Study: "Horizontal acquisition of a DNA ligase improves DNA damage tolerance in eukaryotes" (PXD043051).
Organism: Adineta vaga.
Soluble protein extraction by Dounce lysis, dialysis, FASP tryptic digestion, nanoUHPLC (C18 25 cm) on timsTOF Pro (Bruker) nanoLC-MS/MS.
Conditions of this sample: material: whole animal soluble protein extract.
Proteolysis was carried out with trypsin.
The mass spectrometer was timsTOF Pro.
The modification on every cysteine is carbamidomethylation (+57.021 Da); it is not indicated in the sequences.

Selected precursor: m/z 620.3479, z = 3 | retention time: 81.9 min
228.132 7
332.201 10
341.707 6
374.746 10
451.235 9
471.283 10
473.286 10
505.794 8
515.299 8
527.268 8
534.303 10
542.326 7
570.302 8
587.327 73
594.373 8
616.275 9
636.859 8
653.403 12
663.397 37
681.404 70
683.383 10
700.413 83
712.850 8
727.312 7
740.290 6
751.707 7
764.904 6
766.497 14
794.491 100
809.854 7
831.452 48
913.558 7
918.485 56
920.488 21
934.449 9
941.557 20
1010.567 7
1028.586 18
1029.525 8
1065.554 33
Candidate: LRPLNSLFSMLNQGIR (prob. 99%)
Molecular formula: C82H139N25O22S; Theoretical neutral mass: 1858.0247 Da; Mass error: -1.5 ppm; Matched intensity: 81%; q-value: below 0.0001; Observed mass: 1858.022 Da; Residues whose order the peaks leave open: L1-N5, Q13-R16
Identified fragments:
473.286  y4+
587.327  y5+
700.413  y6+
831.452  y7+
918.485  y8+
1065.554  y9+
594.373  b5+
681.404  b6+
794.491  b7+
941.557  b8+
471.283  b8++
1028.586  b9+
636.859  b11++
570.302  y5-NH3+
683.383  y6-NH3+
451.235  y8-NH3++
663.397  b6-H2O+
332.201  b6-H2O++
505.794  b9-H2O++
766.497  a7+
913.558  a8+
228.132  internal-LN